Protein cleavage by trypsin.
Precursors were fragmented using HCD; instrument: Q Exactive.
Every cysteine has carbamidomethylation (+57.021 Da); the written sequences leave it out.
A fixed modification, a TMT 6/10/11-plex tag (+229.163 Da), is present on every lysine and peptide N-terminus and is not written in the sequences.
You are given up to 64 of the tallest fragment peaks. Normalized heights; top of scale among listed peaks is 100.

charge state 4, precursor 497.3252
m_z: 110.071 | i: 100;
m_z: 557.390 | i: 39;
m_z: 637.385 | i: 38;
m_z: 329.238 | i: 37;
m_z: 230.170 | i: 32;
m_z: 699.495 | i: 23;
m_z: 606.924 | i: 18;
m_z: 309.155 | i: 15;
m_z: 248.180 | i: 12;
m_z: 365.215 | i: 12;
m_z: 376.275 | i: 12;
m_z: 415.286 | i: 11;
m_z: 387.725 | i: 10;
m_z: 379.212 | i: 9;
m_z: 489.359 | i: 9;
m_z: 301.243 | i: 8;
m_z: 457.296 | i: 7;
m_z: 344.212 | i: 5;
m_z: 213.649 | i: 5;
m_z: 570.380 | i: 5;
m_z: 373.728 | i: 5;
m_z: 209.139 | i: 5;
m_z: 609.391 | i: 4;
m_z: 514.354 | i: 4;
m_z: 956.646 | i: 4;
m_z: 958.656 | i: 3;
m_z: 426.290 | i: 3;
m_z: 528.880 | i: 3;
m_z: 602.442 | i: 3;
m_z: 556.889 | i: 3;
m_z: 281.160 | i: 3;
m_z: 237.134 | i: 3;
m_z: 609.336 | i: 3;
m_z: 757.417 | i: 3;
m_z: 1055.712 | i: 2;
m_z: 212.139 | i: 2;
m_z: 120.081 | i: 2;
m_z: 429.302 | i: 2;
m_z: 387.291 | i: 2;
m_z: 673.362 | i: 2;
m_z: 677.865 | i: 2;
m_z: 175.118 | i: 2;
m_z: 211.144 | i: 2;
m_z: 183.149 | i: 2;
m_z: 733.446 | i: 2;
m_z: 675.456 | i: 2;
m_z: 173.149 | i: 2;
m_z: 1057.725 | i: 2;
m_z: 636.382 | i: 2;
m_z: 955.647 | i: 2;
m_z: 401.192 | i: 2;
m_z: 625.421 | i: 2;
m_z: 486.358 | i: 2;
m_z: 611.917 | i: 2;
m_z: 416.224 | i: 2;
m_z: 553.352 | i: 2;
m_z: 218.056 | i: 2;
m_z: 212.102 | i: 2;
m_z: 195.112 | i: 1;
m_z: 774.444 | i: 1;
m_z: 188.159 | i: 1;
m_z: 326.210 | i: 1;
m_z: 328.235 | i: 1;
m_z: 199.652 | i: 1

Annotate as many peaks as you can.
y1+ +K	376.28
y2+ +L	489.36
y3+ +L	602.44
y4+ +P	699.50
y5++ +K	528.88
y6++ +G	557.39
y7++ +V	606.92
y8++ +H	675.46
y11+++ +PPN	553.35
b1+ +V	329.24
b2+ +P	426.29
b4+ +PN	637.39
b5+ +H	774.44
b5++	387.73
b5-NH3+	757.42
b5-NH3++	379.21
a1+	301.24
a4+	609.39
internal PL-CO	183.15
internal PP	195.11
internal HV-CO	209.14
internal PL	211.14
internal PN	212.10
internal HV	237.13
internal PPN	309.16
internal GK-CO	387.29
internal GK	415.29
internal VGK	514.35
internal GKPL	625.42
H immonium	110.07
whole tag	230.17

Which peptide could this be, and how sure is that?
1. VPPNHVGKPLLK [0.99]

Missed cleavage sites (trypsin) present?
Missed sites: 0.